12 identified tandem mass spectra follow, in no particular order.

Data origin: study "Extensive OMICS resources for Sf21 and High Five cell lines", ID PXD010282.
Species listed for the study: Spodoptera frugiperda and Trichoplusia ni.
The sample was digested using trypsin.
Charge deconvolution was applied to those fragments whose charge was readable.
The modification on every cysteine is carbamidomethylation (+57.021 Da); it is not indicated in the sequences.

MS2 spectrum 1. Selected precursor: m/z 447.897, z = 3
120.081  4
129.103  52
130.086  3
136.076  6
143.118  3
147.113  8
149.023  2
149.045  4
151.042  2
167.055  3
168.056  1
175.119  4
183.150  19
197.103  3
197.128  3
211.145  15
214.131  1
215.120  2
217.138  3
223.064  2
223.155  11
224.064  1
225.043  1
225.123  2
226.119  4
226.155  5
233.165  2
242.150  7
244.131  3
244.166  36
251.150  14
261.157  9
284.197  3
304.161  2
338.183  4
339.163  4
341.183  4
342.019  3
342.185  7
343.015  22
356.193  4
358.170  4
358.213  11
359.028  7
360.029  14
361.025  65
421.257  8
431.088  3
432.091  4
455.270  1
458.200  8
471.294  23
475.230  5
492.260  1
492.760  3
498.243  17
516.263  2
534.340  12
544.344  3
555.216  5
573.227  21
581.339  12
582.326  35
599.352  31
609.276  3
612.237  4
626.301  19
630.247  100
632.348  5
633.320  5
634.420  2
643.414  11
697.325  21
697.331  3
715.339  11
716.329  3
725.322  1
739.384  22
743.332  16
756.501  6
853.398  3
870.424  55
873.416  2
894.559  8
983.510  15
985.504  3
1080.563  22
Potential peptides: {"GREDDGLQLNPK": "near certain"}
Elemental formula: C55H92N18O21 | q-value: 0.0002
Fragment assignments: 630.25 b6; 129.10 y1-H2O; 244.17 y2; 582.33 y5-NH3; 599.35 y5; 471.29 y4; 573.23 b5; 743.33 b7; 715.34 a7; 458.20 b4; 147.11 y1; 555.22 b5-H2O; 226.16 y2-H2O; 356.19 int(QLN); 341.18 y3-NH3; 612.24 b6-H2O; 130.09 y1-NH3; 197.10 b2-NH3; 725.32 b7-H2O; 214.13 b2

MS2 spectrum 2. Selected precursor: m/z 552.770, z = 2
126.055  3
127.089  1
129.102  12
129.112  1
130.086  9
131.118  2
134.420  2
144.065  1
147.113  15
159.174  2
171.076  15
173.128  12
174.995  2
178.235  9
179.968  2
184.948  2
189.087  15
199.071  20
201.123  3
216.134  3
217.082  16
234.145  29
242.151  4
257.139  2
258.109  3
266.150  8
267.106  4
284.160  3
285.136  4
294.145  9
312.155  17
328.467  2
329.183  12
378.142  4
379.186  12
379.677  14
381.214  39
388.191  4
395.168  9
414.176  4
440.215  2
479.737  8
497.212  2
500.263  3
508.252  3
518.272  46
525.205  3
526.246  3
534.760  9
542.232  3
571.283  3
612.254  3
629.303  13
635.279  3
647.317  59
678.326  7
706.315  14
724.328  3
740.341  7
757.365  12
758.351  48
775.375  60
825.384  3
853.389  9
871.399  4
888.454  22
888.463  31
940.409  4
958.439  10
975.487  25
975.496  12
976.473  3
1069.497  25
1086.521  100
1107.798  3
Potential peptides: {"ESLQEHFSK": "near certain"}
Elemental formula: C48H73N13O17 | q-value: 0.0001
Fragment assignments: 775.38 y6; 647.32 y5; 758.35 y6-NH3; 518.27 y4; 381.21 y3; 234.15 y2; 975.49 y8; 888.45 y7; 199.07 b2-H2O; 312.16 b3-H2O; 217.08 b2; 147.11 y1; 189.09 a2; 379.68 y6-NH3++; 706.32 b6-H2O; 629.30 y5-H2O; 129.10 y1-H2O; 329.18 int(SLQ); 757.37 y6-H2O; 173.13 int(SL-CO); 379.19 y6-H2O++; 958.44 b8; 130.09 y1-NH3; 395.17 int(QEH); 853.39 b7-H2O; 479.74 y8-NH3++; 388.19 y6++; 285.14 int(HF); 414.18 int(EHF); 940.41 b8-H2O; 871.40 b7; 242.15 int(LQ); 500.26 y4-H2O; 724.33 b6; 258.11 int(QE); 508.25 int(LQEH); 201.12 int(SL); 216.13 y2-H2O; 257.14 int(HF-CO); 440.22 b4-H2O

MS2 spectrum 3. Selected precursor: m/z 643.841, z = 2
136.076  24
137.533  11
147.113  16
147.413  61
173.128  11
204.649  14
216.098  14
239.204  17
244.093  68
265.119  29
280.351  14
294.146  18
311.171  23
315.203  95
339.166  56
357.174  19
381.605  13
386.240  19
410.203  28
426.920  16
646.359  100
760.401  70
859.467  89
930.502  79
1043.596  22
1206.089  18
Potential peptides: {"ENIAVNPYAPAK": "near certain"}
Elemental formula: C58H91N15O18 | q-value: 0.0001
Fragment assignments: 646.36 y6; 315.20 y3; 859.47 y8; 930.50 y9; 760.40 y7; 244.09 b2; 339.17 b3-H2O; 410.20 b4-H2O; 136.08 immonium Y; 311.17 int(VNP); 1043.60 y10; 357.17 b3; 386.24 y4; 147.11 y1; 216.10 a2

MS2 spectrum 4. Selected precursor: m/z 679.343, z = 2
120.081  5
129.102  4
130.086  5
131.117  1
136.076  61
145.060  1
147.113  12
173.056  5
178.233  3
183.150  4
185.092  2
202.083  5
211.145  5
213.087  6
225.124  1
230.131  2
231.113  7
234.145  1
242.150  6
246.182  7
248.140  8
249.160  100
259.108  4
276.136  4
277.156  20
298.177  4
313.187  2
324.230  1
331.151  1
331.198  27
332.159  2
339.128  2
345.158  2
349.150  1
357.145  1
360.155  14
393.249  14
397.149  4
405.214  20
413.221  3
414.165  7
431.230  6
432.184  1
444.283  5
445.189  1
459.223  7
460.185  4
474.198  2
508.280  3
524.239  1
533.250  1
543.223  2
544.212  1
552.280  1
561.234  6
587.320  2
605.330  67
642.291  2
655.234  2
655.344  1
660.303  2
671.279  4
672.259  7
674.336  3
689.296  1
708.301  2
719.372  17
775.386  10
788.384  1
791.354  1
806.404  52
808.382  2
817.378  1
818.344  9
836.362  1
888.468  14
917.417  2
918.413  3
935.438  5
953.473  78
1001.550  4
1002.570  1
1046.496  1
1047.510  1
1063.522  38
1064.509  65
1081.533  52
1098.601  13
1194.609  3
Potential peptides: {"YIQFSNPDFVK": "near certain"}
Elemental formula: C65H92N14O18 | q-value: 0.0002
Fragment assignments: 249.16 a2; 953.47 y8; 605.33 y5; 1064.51 y9-NH3; 136.08 immonium Y; 806.40 y7; 1081.53 y9; 1063.52 y9-H2O; 277.16 b2; 405.21 b3; 719.37 y6; 393.25 y3; 360.16 int(PDF); 147.11 y1; 248.14 int(QF-CO); 414.17 int(SNPD); 459.22 int(PDFV); 246.18 y2; 242.15 int(IQ); 213.09 int(PD); 120.08 immonium F; 202.08 int(SN); 130.09 y1-NH3; 129.10 y1-H2O; 276.14 int(QF); 508.28 y4; 1194.61 y10; 474.20 int(NPDF); 185.09 int(PD-CO); 587.32 y5-H2O; 349.15 int(FSN); 552.28 b4

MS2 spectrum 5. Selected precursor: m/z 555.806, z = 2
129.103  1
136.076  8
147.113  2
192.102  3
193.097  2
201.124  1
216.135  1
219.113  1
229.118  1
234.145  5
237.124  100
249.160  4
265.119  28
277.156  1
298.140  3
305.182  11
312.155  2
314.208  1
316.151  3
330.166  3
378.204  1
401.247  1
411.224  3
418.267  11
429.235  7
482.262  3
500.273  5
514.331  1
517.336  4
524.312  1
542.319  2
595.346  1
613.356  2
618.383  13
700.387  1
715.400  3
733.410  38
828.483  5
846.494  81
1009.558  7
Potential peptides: {"TYLDTVLASK": "near certain"}
Elemental formula: C50H83N11O17 | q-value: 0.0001
Fragment assignments: 237.12 a2; 846.49 y8; 733.41 y7; 265.12 b2; 618.38 y6; 418.27 y4; 305.18 y3; 136.08 immonium Y; 429.24 int(LDTV); 1009.56 y9; 234.15 y2; 828.48 y8-H2O; 517.34 y5; 249.16 int(YL-CO); 715.40 y7-H2O; 316.15 int(DTV); 330.17 int(LDT); 298.14 int(DTV-H2O); 312.16 int(LDT-H2O); 147.11 y1; 201.12 int(TV); 378.20 b3; 314.21 int(TVL); 277.16 int(YL); 229.12 int(LD); 129.10 y1-H2O; 216.14 y2-H2O

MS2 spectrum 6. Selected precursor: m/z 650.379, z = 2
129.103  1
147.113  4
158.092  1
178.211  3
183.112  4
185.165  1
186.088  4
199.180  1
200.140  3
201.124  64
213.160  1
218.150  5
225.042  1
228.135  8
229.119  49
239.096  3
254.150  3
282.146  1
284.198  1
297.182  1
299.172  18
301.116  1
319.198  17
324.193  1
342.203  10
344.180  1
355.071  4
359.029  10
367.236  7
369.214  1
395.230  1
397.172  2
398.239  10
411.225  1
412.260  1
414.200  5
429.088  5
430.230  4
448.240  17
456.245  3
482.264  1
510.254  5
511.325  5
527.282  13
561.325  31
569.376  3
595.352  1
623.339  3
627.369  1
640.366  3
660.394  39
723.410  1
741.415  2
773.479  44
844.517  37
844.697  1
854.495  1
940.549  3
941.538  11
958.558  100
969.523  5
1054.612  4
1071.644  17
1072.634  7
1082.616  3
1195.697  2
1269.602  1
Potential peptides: {"DLINALVLETAK": "near certain"}
Elemental formula: C58H102N14O19 | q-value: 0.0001
Fragment assignments: 958.56 y9; 201.12 a2; 229.12 b2; 773.48 y7; 660.39 y6; 844.52 y8; 561.33 y5; 299.17 int(INA); 1071.64 y10; 319.20 y3; 448.24 y4; 527.28 b5; 941.54 y9-NH3; 342.20 b3; 398.24 int(NALV); 228.14 int(IN); 510.25 b5-NH3; 218.15 y2; 147.11 y1; 430.23 y4-H2O; 1054.61 y10-NH3; 186.09 int(NA); 640.37 b6; 623.34 b6-NH3; 1082.62 b10; 940.55 y9-H2O; 456.25 b4; 200.14 y2-H2O; 344.18 int(LET); 324.19 b3-H2O; 284.20 int(ALV); 213.16 int(LV); 158.09 int(NA-CO); 185.17 int(LV-CO); 129.10 y1-H2O

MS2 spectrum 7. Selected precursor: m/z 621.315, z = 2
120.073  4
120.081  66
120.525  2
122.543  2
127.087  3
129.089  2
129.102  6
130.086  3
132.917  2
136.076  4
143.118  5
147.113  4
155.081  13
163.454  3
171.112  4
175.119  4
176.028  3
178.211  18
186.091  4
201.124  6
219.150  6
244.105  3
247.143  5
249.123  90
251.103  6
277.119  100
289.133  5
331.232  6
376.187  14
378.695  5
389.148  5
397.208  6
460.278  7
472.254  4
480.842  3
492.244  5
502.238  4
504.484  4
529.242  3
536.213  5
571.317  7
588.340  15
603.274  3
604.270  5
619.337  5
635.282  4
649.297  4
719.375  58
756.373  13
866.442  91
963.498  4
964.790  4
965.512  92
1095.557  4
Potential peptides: {"FEVFMQELAK": "near certain"}
Elemental formula: C58H88N12O16S | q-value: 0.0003
Fragment assignments: 277.12 b2; 965.51 y8; 866.44 y7; 249.12 a2; 120.08 immonium F; 719.38 y6; 588.34 y5; 376.19 b3; 460.28 y4; 129.10 y1-H2O; 219.15 int(VF-CO); 201.12 y2-NH3; 331.23 y3; 247.14 int(VF); 389.15 int(MQE); 147.11 y1; 130.09 y1-NH3

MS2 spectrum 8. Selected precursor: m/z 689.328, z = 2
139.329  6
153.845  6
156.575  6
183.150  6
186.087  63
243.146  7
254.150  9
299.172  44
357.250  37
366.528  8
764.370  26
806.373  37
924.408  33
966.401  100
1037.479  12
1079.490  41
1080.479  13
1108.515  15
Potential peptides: {"ANLLCSSCDPLK": "very likely"}
Elemental formula: C56H96N16O20S2 | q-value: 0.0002
Fragment assignments: 966.40 y8; 186.09 b2; 299.17 b3; 1079.49 y9; 806.37 y7; 357.25 y3

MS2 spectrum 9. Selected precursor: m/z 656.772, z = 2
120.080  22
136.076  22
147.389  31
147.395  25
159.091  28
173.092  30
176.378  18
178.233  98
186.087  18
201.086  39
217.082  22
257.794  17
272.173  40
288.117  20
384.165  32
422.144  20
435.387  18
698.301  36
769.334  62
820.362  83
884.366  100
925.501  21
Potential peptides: {"ANGWDANDM[Oxidation]FR": "very likely"}
Elemental formula: C55H77N17O19S | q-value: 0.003
Fragment assignments: 884.37 y7; 820.36 y7-CH4SO; 769.33 y6; 698.30 y5; 159.09 immonium W; 120.08 immonium F; 186.09 b2

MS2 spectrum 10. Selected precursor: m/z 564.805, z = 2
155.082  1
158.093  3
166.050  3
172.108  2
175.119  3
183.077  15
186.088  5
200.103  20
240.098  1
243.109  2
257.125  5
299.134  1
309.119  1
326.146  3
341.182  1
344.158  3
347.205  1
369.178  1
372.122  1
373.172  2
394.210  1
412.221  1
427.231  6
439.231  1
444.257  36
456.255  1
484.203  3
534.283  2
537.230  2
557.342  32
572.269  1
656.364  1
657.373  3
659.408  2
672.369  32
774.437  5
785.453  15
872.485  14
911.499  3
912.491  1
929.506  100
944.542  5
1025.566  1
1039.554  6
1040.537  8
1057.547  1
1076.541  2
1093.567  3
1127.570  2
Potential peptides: {"AQGSIDIPATR": "near certain"}
Elemental formula: C47H81N15O17 | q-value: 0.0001
Fragment assignments: 929.51 y9; 444.26 y4; 672.37 y6; 557.34 y5; 200.10 b2; 785.45 y7; 183.08 b2-NH3; 872.49 y8; 1040.54 y10-NH3; 1039.55 y10-H2O; 427.23 y4-NH3; 257.13 b3; 186.09 int(QG); 326.15 b4-H2O; 158.09 y1-NH3; 175.12 y1; 911.50 y9-H2O; 344.16 b4; 373.17 int(GSID); 172.11 a2; 240.10 b3-NH3; 572.27 b6; 456.26 y9-H2O++; 347.21 y3; 439.23 b5-H2O

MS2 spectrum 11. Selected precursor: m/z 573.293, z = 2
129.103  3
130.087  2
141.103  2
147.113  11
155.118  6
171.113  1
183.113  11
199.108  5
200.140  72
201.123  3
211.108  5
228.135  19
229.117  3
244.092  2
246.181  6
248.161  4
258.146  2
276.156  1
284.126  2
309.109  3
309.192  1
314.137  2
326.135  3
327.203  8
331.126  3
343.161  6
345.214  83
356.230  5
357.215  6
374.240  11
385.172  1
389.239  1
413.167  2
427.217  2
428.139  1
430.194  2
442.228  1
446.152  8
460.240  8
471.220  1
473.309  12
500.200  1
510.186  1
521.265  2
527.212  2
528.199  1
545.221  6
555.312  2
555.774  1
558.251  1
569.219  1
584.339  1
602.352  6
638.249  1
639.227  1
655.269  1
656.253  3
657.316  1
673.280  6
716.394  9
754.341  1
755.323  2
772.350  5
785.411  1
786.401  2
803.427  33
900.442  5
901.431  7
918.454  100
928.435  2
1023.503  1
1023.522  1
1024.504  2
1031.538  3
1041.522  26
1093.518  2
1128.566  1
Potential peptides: {"NLDSNEVQVK": "near certain"}
Elemental formula: C47H80N14O19 | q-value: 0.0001
Fragment assignments: 918.45 y8; 200.14 a2; 803.43 y7; 228.14 b2; 473.31 y4; 374.24 y3; 147.11 y1; 716.39 y6; 446.15 int(DSNE); 327.20 int(VQV); 901.43 y8-NH3; 343.16 b3; 602.35 y5; 246.18 y2; 357.22 y3-NH3; 673.28 b6; 900.44 y8-H2O; 211.11 b2-NH3; 356.23 y3-H2O; 772.35 b7; 1031.54 y9; 229.12 int(LD); 656.25 b6-NH3; 129.10 y1-H2O; 326.14 b3-NH3; 201.12 int(LD-CO); 331.13 int(SNE); 430.19 b4; 130.09 y1-NH3; 755.32 b7-NH3; 527.21 b5-NH3; 244.09 int(NE); 413.17 b4-NH3; 786.40 y7-NH3; 584.34 y5-H2O; 655.27 b6-H2O; 754.34 b7-H2O; 471.22 int(NEVQ); 785.41 y7-H2O

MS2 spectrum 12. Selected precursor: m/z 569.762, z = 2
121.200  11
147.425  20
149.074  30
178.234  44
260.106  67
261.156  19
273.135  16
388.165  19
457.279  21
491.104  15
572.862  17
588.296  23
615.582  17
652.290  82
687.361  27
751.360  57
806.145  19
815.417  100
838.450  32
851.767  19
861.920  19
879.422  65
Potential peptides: {"MQQVGCLM[Oxidation]R": "very likely"}
Elemental formula: C44H79N15O14S3 | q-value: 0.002
Fragment assignments: 815.42 y7-CH4SO; 652.29 y5; 260.11 b2; 879.42 y7; 751.36 y6; 687.36 y6-CH4SO; 588.30 y5-CH4SO; 388.17 b3